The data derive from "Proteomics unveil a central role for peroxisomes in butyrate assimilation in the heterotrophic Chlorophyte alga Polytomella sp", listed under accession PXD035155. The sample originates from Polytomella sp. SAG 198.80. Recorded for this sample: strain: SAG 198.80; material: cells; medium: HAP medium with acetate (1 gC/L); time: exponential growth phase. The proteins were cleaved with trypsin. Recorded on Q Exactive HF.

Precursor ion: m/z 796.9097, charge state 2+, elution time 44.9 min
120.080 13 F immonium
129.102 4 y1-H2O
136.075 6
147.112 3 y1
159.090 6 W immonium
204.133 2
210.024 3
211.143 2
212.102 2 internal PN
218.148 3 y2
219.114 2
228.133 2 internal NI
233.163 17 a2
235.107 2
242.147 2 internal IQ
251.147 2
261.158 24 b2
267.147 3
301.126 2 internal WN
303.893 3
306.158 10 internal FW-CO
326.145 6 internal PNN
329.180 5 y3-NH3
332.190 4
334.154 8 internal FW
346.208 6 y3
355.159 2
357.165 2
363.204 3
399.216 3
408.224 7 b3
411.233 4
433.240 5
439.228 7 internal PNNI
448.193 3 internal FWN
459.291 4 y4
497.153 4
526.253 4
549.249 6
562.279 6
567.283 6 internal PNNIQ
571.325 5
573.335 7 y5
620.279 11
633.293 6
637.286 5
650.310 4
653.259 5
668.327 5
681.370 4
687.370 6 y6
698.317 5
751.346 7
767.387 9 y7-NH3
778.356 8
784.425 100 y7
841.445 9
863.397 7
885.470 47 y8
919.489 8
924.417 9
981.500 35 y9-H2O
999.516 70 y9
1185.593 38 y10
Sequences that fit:
* LFFWNTPNNIQAK (prob. 99%)
Elemental formula: C76H109N19O19
Calculated monoisotopic mass: 1591.8147 Da
Explained intensity: 73%
Bonds covered: 11 of 12
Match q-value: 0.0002
Neutral mass: 1591.805 Da
Stretches of unproven order: L1-F2